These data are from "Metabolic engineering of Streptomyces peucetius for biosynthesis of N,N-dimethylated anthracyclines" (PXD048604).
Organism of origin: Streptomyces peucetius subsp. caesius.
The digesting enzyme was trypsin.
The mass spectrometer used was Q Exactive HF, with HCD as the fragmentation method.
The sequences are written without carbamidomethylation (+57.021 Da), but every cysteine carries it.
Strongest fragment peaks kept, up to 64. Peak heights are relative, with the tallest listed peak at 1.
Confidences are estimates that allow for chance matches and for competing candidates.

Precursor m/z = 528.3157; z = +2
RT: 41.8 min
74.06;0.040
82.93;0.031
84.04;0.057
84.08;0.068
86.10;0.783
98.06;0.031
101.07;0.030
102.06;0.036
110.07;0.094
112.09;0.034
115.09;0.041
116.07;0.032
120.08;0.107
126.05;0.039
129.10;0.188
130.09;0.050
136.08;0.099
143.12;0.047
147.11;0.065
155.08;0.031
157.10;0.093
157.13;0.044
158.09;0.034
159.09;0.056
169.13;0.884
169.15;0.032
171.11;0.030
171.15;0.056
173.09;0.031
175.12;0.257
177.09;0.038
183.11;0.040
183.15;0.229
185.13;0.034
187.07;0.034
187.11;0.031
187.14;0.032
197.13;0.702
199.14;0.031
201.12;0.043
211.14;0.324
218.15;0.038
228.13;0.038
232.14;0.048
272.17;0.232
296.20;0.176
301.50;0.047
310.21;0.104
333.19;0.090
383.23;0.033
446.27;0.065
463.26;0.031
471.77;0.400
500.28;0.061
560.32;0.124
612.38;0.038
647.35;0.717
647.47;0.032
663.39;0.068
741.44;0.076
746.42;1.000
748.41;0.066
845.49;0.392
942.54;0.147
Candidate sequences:
- IPVVSNLTGR 0.50
- LPVVSNLTGR 0.50
The I/L forms fit the peaks equally well.
Precursor neutral mass: 1054.617 Da
Peaks accounted for for the leading candidate: 74.06: immonium T | 86.10: immonium L/I | 112.09: immonium R-NH3 | 158.09: y1-NH3 | 169.13: PV-CO internal | 171.15: VV-CO internal | 175.12: y1 | 183.15: a2 | 187.11: VS internal | 197.13: PV internal | 199.14: VV internal | 211.14: b2 | 228.13: NL internal | 232.14: y2 | 296.20: PVV internal | 310.21: b3 | 333.19: y3 | 383.23: PVVS internal | 446.27: y4 | 463.26: y9-NH3^2+ | 471.77: y9^2+ | 560.32: y5 | 647.35: y6 | 746.42: y7 | 845.49: y8 | 942.54: y9